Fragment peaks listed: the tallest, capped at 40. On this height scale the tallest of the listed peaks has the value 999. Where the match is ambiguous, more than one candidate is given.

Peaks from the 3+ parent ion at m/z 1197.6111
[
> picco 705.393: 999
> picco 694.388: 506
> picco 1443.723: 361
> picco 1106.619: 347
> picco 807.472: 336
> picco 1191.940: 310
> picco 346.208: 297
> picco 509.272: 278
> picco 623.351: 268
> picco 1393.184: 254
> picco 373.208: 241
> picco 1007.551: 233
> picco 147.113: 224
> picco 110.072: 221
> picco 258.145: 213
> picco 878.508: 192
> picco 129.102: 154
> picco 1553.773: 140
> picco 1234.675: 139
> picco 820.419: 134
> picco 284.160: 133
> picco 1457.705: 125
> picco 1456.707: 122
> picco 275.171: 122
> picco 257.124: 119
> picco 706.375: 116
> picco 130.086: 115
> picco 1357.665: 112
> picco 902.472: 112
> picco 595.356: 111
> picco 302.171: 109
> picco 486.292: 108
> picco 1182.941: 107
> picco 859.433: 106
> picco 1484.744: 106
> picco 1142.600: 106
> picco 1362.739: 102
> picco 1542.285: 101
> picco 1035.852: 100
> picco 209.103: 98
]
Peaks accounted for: 147.113 (y1) | 275.171 (y2) | 346.208 (y3) | 509.272 (y4) | 705.393 (y6) | 820.419 (y7) | 1456.707 (y13) | 1484.744 (y28++) | 302.171 (b3) | 373.208 (b4) | 486.292 (b5) | 623.351 (b6) | 694.388 (b7) | 807.472 (b8) | 878.508 (b9) | 1007.551 (b10) | 1106.619 (b11) | 1234.675 (b12) | 1362.739 (b13) | 902.472 (b18++) | 1443.723 (b28++) | 129.102 (y1-H2O) | 130.086 (y1-NH3) | 258.145 (y2-NH3) | 284.160 (b3-H2O) | 595.356 (a6) | 1191.940 (precursor-NH3+++) | 209.103 (int(HA)) | 257.124 (int(QQ)) | 110.072 (immonium H) | 1457.705 (y13 13C)
ID: TTVALHAIAEVQQQGGQAAFIDAEHALDPVYAQK (prob. 0.99)
Modifications: none
Elemental formula: C159H248N44O51
Theoretical neutral mass: 3589.8165 Da
Intensity explained: 86%
Cleavages seen: 19 of 33
From protein: Protein RecA (recA, P16971)
Location: 71-104
Protein's organism: Bacillus subtilis
Precursor neutral mass: 3589.811 Da
Order not shown by the fragments: T1-V3, Q14-A18, A19-I21, D22-L27, P29-V30

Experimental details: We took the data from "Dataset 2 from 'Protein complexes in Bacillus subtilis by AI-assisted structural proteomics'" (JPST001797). The sample comes from Bacillus subtilis subsp. subtilis str. 168. Experimental condition: strain: 168; material: cell debris (insoluble fraction); treatment: in-cell crosslinking with DSSO; fraction: SCX 7, SEC 7. Enzyme: trypsin. Acquisition was done on Q Exactive HF.